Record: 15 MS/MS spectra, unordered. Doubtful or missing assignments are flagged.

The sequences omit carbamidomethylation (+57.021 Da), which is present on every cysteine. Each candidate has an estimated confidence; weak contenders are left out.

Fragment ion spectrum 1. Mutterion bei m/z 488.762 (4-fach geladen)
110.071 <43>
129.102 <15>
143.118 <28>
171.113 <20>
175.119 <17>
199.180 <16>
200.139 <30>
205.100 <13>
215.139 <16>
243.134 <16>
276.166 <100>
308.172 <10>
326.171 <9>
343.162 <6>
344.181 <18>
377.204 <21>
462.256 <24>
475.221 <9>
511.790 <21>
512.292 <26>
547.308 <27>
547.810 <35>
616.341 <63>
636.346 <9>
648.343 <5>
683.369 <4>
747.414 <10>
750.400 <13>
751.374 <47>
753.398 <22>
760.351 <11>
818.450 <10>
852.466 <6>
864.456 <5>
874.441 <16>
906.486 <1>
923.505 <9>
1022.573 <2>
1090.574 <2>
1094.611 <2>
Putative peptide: IETMLGDVAVAVHPKDTR
Probability correct: 99%
Peak identities: 110.071 -> imm H; 143.118 -> int. LG-CO; 171.113 -> int. LG; 175.119 -> y1+; 215.139 -> a2+; 243.134 -> b2+; 276.166 -> y2+; 308.172 -> int. AVH; 326.171 -> b3-H2O+; 343.162 -> int. GDVA; 344.181 -> b3+; 377.204 -> y6++; 462.256 -> y8++; 475.221 -> b4+; 511.790 -> y9++; 512.292 -> y9++ isotope; 547.308 -> y10++; 547.810 -> y10++ isotope; 616.341 -> y5+; 753.398 -> y6+; 760.351 -> b7+; 852.466 -> y7+; 906.486 -> y8-NH3+; 923.505 -> y8+; 1022.573 -> y9+

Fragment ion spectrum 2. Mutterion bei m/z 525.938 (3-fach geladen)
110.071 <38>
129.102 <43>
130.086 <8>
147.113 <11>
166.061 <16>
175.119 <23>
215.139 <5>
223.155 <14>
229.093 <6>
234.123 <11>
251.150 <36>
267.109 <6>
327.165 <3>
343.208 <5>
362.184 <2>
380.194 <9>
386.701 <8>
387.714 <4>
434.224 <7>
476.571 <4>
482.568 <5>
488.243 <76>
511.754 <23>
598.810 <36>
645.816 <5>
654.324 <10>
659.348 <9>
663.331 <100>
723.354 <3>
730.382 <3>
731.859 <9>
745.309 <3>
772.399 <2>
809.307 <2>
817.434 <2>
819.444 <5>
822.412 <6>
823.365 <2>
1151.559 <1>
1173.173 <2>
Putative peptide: LHEVGHERDSLQR
Probability correct: 90%
Peak identities: 110.071 -> imm H; 175.119 -> y1+; 223.155 -> a2+; 251.150 -> b2+; 267.109 -> int. HE; 362.184 -> b3-H2O+; 380.194 -> b3+; 387.714 -> y6++; 488.243 -> y12+++; 511.754 -> y8-H2O++; 598.810 -> y10++; 654.324 -> y11-H2O++; 663.331 -> y11++; 723.354 -> y12-NH3++; 731.859 -> y12++

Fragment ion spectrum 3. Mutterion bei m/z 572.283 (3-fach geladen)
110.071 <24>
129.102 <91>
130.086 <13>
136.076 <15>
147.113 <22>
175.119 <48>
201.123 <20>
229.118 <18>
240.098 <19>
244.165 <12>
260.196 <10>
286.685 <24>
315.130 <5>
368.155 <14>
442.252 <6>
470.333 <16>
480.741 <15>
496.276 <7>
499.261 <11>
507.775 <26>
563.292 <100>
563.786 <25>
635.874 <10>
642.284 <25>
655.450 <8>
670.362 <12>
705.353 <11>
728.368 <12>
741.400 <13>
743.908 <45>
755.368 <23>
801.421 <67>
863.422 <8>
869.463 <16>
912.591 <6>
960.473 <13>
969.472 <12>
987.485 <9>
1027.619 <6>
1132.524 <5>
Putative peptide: GRSPDELPSAGGDGGKSK
Probability correct: 90%
Peak identities: 129.102 -> y1-H2O+; 130.086 -> y1-NH3+; 147.113 -> y1+; 480.741 -> y11++; 642.284 -> b6+; 705.353 -> y8+; 755.368 -> b7+; 863.422 -> y10+; 960.473 -> y11+

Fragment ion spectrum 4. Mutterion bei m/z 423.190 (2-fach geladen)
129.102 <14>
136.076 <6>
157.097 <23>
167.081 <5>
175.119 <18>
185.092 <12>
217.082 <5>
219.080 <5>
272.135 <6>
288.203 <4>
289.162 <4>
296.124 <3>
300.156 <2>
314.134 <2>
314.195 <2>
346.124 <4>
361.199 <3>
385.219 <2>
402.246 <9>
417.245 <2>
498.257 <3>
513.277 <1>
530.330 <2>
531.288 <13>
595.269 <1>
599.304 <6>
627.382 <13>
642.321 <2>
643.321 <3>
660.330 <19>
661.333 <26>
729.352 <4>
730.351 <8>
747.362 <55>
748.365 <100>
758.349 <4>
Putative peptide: DTPNENR
Probability correct: 90%
Peak identities: 175.119 -> y1+; 217.082 -> b2+; 272.135 -> y2-NH3+; 289.162 -> y2+; 296.124 -> b3-H2O+; 314.134 -> b3+; 730.351 -> y6+

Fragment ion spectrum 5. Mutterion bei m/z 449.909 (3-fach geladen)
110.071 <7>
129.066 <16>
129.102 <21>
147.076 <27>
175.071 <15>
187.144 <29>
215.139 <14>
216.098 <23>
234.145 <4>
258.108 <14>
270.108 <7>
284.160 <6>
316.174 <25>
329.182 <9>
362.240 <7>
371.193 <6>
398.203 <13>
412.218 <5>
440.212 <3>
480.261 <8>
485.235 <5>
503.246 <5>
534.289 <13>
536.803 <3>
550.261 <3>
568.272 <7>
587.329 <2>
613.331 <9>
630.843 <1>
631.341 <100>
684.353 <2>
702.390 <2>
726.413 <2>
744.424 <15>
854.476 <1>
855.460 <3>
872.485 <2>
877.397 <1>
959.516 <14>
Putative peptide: SSTLSQLPGDKSK
Probability correct: 99%
Peak identities: 129.102 -> y1-H2O+; 147.076 -> a2+; 175.071 -> b2+; 187.144 -> int. TL-CO; 215.139 -> int. TL; 216.098 -> int. SQ; 234.145 -> y2+; 258.108 -> b3-H2O+; 270.108 -> int. PGD; 316.174 -> y6++; 329.182 -> int. LSQ; 362.240 -> y3+; 371.193 -> b4-H2O+; 398.203 -> int. PGDK; 480.261 -> y9++; 485.235 -> int. PGDKS; 534.289 -> y5+; 536.803 -> y10++; 587.329 -> y11++; 613.331 -> y6-H2O+; 630.843 -> y12++; 631.341 -> y6+; 726.413 -> y7-H2O+; 744.424 -> y7+; 854.476 -> y8-H2O+; 855.460 -> y8-NH3+; 872.485 -> y8+; 959.516 -> y9+

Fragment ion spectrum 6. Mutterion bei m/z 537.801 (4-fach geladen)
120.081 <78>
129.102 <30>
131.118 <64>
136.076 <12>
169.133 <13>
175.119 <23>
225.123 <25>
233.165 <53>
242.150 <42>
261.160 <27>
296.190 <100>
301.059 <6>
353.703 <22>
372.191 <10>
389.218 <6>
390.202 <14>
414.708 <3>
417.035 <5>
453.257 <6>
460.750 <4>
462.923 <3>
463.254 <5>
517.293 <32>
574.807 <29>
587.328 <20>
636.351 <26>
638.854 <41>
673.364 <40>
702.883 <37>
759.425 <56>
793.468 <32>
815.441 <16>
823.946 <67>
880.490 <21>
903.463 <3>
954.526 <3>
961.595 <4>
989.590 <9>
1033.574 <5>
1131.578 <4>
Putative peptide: LQFLELQKDLVDDFRIR
Probability correct: 99%
Peak identities: 120.081 -> imm F; 175.119 -> y1+; 225.123 -> b2-NH3+; 233.165 -> int. FL-CO; 242.150 -> b2+; 261.160 -> int. FL; 296.190 -> y4++; 353.703 -> y5++; 372.191 -> b3-NH3+; 389.218 -> b3+; 390.202 -> int. FLE; 460.750 -> y7++; 517.293 -> y8++; 574.807 -> y9++; 587.328 -> y14+++; 636.351 -> y15+++; 638.854 -> y10++; 702.883 -> y11++; 759.425 -> y12++; 815.441 -> y13-NH3++; 823.946 -> y13++; 880.490 -> y14++; 903.463 -> y7-NH3+; 1033.574 -> y8+; 1131.578 -> y9-NH3+

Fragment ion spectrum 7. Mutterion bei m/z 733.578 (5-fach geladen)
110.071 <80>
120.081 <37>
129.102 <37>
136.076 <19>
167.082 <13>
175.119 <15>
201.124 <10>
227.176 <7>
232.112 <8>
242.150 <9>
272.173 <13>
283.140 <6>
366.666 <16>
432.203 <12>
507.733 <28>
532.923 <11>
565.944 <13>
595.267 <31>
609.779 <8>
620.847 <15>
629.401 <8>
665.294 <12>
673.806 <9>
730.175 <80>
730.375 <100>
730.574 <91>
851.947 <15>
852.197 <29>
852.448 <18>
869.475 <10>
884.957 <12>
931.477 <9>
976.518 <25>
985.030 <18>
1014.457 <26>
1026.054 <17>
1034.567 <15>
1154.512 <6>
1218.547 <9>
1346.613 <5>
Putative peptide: QMGLFNFRPSVRPVPLEVHIQGFPGQHYCPR
Probability correct: 90%
Peak identities: 110.071 -> imm H; 120.081 -> imm F; 136.076 -> imm Y; 175.119 -> y1+; 232.112 -> a2+; 242.150 -> int. IQ; 272.173 -> y2+; 283.140 -> int. PGQ; 366.666 -> y5++; 432.203 -> y3+; 507.733 -> y8++; 532.923 -> y13+++; 565.944 -> y14+++; 595.267 -> y4+; 609.779 -> y10++; 665.294 -> y11-NH3++; 673.806 -> y11++; 730.175 -> parent-NH3^5; 730.375 -> parent-NH3^5 isotope; 730.574 -> parent-NH3^5 2nd isotope; 976.518 -> b17-NH3++; 985.030 -> b17++; 1014.457 -> y8+; 1026.054 -> b18-NH3++; 1034.567 -> b18++; 1218.547 -> y10+; 1346.613 -> y11+

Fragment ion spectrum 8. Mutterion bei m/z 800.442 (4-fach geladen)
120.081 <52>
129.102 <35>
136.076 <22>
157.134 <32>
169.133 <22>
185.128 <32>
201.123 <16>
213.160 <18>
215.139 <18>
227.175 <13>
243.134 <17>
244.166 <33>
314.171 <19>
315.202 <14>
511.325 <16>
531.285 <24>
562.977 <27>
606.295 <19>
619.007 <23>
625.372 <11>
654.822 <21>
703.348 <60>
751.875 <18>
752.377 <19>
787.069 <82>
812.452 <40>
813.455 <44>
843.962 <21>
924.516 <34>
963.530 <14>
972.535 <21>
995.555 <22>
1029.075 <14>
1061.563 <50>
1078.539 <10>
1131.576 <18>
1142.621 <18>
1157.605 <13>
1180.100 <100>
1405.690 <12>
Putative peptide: HIQKLQAKDVPVAEEVSALFAGELNPVAPK
Probability correct: 90%
Peak identities: 120.081 -> imm F; 129.102 -> y1-H2O+; 244.166 -> y2+; 315.202 -> y3+; 511.325 -> y5+; 562.977 -> b15+++; 625.372 -> y6+; 843.962 -> b15++; 924.516 -> y9+; 963.530 -> b18-H2O++; 972.535 -> b18++; 995.555 -> y10+; 1029.075 -> b19++; 1142.621 -> y11+

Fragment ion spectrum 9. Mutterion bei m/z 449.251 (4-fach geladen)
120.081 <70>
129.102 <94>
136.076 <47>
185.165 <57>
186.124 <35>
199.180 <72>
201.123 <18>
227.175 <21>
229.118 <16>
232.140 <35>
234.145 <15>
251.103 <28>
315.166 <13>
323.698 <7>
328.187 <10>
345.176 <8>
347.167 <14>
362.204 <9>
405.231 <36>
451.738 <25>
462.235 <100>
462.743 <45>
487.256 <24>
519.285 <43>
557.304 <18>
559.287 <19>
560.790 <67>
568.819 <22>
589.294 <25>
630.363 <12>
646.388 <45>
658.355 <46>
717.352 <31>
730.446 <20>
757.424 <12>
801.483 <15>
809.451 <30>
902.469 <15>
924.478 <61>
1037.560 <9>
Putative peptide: KEFGPVVIDYGKVQSK
Probability correct: 99%
Peak identities: 120.081 -> imm F; 129.102 -> y1-H2O+; 136.076 -> imm Y; 186.124 -> int. GK; 201.123 -> int. ID-CO; 229.118 -> int. ID; 234.145 -> y2+; 315.166 -> int. VQS; 323.698 -> y6++; 328.187 -> int. VID; 345.176 -> y3-NH3+; 362.204 -> y3+; 405.231 -> y7++; 462.235 -> b4+; 462.743 -> y8++; 519.285 -> y9++; 559.287 -> b5+; 568.819 -> y10++; 630.363 -> a6+; 646.388 -> y6+; 658.355 -> b6+; 757.424 -> b7+; 809.451 -> y7+; 924.478 -> y8+; 1037.560 -> y9+

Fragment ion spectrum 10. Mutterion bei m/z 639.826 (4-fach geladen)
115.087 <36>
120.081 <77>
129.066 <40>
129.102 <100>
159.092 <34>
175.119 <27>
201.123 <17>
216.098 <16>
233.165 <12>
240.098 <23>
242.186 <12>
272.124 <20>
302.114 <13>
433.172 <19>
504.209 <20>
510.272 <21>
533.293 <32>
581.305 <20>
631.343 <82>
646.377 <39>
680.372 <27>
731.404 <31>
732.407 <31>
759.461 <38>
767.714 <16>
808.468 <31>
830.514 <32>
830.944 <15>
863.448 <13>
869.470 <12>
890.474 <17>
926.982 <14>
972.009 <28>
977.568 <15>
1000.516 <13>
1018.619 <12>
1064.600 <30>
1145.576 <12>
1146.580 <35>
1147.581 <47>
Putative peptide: AAIDWFDGKEFSGNPIKVSFATR
Probability correct: 90%
Peak identities: 115.087 -> a2+; 120.081 -> imm F; 159.092 -> imm W; 175.119 -> y1+; 581.305 -> y5+; 680.372 -> y6+; 767.714 -> y20+++; 808.468 -> y7+; 869.470 -> y16++; 926.982 -> y17++; 1000.516 -> y18++

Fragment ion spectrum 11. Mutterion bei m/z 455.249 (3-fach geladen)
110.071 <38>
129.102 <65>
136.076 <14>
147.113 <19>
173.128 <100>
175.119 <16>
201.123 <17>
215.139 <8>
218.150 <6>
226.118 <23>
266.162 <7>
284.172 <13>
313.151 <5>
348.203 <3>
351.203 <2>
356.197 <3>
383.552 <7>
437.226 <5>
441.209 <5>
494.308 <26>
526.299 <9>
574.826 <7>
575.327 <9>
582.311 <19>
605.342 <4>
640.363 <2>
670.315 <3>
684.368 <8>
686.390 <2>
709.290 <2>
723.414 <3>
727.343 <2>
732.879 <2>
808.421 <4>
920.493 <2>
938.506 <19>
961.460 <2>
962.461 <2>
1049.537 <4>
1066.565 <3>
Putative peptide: TVPQSQTQPLHK
Probability correct: 99%
Peak identities: 110.071 -> imm H; 129.102 -> y1-H2O+; 147.113 -> y1+; 173.128 -> a2+; 201.123 -> b2+; 226.118 -> int. PQ; 266.162 -> y2-H2O+; 284.172 -> y2+; 313.151 -> int. PQS; 348.203 -> int. PLH; 441.209 -> int. PQSQ; 494.308 -> y4+; 582.311 -> y10++; 605.342 -> y5-NH3+; 670.315 -> int. PQSQTQ; 723.414 -> y6+; 920.493 -> y8-H2O+; 938.506 -> y8+; 1049.537 -> y9-NH3+; 1066.565 -> y9+

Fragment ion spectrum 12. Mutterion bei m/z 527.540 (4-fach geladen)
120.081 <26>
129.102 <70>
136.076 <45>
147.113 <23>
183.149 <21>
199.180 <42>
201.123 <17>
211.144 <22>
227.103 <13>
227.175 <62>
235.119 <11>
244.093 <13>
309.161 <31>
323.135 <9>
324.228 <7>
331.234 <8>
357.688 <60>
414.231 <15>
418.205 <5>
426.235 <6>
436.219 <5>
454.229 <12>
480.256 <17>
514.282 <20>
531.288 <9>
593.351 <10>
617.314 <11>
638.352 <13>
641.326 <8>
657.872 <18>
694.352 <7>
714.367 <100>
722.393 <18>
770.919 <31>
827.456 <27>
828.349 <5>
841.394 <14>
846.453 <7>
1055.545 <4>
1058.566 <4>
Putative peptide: ENPLLPEEEEQRAIAKIK
Probability correct: 90%
Peak identities: 129.102 -> y1-H2O+; 147.113 -> y1+; 244.093 -> b2+; 323.135 -> b3-H2O+; 324.228 -> int. PLL; 426.235 -> a4+; 436.219 -> b4-H2O+; 454.229 -> b4+; 514.282 -> y13+++; 593.351 -> y10++; 657.872 -> y11++; 722.393 -> y12++; 770.919 -> y13++; 827.456 -> y14++

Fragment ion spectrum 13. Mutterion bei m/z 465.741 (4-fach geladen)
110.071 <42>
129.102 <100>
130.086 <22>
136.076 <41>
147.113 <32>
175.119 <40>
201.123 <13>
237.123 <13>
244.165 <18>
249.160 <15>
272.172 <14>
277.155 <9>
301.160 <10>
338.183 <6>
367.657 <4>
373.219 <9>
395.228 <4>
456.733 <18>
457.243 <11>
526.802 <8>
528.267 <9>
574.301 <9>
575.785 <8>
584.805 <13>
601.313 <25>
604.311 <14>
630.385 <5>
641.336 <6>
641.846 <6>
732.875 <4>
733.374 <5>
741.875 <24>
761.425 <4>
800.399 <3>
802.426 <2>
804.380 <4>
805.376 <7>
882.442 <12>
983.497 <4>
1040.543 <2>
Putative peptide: IYTPGRKEQGEPMTPR
Probability correct: 90%
Peak identities: 136.076 -> imm Y; 175.119 -> y1+; 249.160 -> a2+; 272.172 -> y2+; 277.155 -> b2+; 301.160 -> y5++; 373.219 -> y3+; 457.243 -> b4-H2O+; 601.313 -> y5+; 732.875 -> y13-H2O++; 733.374 -> y13-H2O++ isotope; 741.875 -> y13++

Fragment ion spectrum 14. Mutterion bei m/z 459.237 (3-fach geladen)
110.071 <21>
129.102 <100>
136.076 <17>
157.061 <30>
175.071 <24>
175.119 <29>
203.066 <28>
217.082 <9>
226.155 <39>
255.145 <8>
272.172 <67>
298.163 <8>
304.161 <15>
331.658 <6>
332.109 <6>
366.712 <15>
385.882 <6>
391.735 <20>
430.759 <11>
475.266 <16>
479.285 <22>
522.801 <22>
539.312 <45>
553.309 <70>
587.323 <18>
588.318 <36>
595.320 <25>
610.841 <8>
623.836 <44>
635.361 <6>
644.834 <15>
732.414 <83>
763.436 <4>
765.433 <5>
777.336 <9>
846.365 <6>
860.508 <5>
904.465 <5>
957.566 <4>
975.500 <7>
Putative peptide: SDESPKPGKFQR
Probability correct: 99%
Peak identities: 175.071 -> a2+; 175.119 -> y1+; 203.066 -> b2+; 332.109 -> b3+; 366.712 -> y6++; 430.759 -> y7++; 479.285 -> y8++; 522.801 -> y9++; 587.323 -> y10++; 635.361 -> y5+; 644.834 -> y11++; 732.414 -> y6+; 860.508 -> y7+; 957.566 -> y8+

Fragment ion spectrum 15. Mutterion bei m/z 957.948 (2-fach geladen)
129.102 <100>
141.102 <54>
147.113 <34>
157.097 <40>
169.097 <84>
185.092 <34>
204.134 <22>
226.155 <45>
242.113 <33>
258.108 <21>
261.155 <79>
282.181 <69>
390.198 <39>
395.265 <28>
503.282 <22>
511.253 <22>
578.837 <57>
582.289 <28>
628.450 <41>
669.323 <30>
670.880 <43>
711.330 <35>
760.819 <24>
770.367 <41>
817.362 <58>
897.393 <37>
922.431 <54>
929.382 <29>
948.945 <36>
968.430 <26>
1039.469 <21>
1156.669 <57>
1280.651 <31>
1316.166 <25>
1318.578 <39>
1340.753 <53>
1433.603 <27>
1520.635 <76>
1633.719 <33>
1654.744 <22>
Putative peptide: QKDDPVANM(ox)EPVQGENK
Probability correct: 60%
Could also be: something else - 40%
Peak identities: 129.102 -> y1-H2O+; 147.113 -> y1+; 261.155 -> y2+; 390.198 -> y3+; 948.945 -> parent-H2O++; 1654.744 -> b15+

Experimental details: The sample was prepared from Homo sapiens. Digestion of the proteins employed trypsin. Frag. method: HCD.